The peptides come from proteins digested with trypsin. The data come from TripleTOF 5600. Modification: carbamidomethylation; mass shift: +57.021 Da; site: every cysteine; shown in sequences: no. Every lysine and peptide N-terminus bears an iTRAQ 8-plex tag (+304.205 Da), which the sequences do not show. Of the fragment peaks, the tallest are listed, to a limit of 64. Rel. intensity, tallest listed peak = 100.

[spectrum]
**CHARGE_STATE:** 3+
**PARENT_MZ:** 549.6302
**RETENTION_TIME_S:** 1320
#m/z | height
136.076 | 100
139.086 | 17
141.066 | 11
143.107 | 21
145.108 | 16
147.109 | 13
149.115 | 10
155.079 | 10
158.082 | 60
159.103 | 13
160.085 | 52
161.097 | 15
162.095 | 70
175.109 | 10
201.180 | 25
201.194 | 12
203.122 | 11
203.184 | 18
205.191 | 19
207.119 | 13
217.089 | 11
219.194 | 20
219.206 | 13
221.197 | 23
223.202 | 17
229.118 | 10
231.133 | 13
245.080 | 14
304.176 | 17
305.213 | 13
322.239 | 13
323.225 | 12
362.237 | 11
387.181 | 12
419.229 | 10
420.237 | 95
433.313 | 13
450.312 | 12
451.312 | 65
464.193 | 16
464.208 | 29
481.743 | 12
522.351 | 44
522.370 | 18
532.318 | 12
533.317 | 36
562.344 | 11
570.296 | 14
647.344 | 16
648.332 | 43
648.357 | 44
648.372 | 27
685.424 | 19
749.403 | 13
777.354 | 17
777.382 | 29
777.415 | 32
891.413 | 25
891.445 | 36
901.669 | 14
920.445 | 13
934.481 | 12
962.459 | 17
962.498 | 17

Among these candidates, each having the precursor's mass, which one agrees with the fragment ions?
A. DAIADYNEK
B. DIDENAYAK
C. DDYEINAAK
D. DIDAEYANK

B. Matched fragment ions of the b and y series: 2 for A, 9 for B, 3 for C and 4 for D.

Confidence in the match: 99%
Assignments:
  136.076 Y immonium
  420.237 b1
  451.312 y1
  522.351 y2
  533.317 b2
  648.357 b3
  685.424 y3
  777.382 b4
  891.445 b5
  962.459 b6